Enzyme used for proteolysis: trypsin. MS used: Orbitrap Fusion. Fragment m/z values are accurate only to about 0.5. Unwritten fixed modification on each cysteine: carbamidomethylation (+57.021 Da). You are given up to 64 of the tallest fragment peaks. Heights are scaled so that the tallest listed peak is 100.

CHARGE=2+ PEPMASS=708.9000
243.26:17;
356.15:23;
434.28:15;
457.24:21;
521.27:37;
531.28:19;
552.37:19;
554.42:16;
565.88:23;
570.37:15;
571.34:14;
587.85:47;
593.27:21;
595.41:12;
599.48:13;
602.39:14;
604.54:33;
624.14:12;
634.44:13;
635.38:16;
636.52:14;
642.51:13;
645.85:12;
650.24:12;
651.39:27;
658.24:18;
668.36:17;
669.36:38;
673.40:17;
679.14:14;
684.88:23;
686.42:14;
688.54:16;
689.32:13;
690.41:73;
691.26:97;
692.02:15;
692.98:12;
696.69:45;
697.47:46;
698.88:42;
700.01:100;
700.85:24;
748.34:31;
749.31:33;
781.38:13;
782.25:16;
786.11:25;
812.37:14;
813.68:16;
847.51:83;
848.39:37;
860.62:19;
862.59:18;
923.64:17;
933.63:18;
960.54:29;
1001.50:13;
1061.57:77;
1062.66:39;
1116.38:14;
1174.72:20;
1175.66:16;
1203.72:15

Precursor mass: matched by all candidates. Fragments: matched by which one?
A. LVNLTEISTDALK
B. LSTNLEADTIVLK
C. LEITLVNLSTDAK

Choice C, LEITLVNLSTDAK.

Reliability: 0.99
Fragment assignments: b2 243.26, b3 356.15, y4 434.28, b4 457.24, y5 521.27, y10^2 531.28, b5-H2O 552.37, b5 570.37, y11^2 587.85, y6 634.44, b6-H2O 651.39, b6 669.36, prec-H2O^2 700.01, y7 748.34, y8 847.51, y8 13C 848.39, y9 960.54, y10 1061.57, y10 13C 1062.66, y11 1174.72, y11 13C 1175.66